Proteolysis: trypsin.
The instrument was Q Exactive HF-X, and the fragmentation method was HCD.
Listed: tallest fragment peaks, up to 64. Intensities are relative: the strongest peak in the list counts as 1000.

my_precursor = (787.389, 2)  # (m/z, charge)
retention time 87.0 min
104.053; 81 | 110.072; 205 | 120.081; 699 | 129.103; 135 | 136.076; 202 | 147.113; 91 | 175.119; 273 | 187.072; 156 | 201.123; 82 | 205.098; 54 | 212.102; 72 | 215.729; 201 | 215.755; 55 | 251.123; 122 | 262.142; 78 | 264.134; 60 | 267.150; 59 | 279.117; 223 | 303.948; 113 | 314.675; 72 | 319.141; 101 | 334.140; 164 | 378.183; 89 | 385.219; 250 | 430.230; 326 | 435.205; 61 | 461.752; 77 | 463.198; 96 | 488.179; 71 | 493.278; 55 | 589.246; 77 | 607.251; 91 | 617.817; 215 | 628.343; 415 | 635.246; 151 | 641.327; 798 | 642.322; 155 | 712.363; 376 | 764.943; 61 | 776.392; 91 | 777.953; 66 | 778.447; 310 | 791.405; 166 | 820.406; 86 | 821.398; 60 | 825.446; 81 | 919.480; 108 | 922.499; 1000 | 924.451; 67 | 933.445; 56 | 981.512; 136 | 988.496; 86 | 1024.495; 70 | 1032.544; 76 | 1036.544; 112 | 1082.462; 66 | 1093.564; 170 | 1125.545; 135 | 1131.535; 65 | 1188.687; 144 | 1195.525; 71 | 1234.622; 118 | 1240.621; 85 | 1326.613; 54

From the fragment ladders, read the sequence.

The precursor appears at m/z 787.389 with charge 2+; its neutral mass is 1572.763 Da.

y ladder as read from the C-terminus, with water plus a proton (19.018) as the base:
y1 147.113: +128.095 = K
y2 262.142: +115.029 = D
y4 430.230: +168.088 = a gap that could be A + P
y6 641.327: +211.097 = a gap that could be N + P
y7 712.363: +71.036 = A
y8 825.446: +113.083 = L/I
y9 922.499: +97.053 = P
y10 1036.544: +114.045 = N
y11 1093.564: +57.020 = G
y12 1240.621: +147.057 = F
Beyond the last y ion, up to the whole peptide (MH+): 333.15 = a gap that could be F + W

Series: b; read from: N-terminus; start: a proton (1.007):
b? 187.072: +186.065 = a gap that could be W, or A + D, or E + G
b? 334.140: +147.068 = F
b? 933.445: +599.305 = a stretch that the mass alone does not identify

Sequence with mass gaps: {186.065}FFGNPLA{211.097}{168.088}DK. Each L may be isoleucine.

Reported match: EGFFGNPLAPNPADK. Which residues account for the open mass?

- EG: calculated 186.064, observed 186.065
- PN: calculated 211.096, observed 211.097
- PA: calculated 168.090, observed 168.088
Total: 1572.757 Da calculated, 1572.763 Da from the precursor.

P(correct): 99%
What each peak is: 922.499 = y(9), 641.327 = y(6), 120.081 = imm. F, 712.363 = y(7), 430.230 = y(4), 1093.564 = y(11), 334.140 = b(3), 187.072 = b(2), 635.246 = b(6)-NH3, 129.103 = y(1)-H2O, 1036.544 = y(10), 319.141 = internal-FGN, 463.198 = b(4)-H2O, 147.113 = y(1), 1240.621 = y(12), 825.446 = y(8), 262.142 = y(2), 461.752 = y(9) 2+, 212.102 = internal-NP, 933.445 = b(9), 493.278 = internal-PLAPN, 205.098 = internal-GF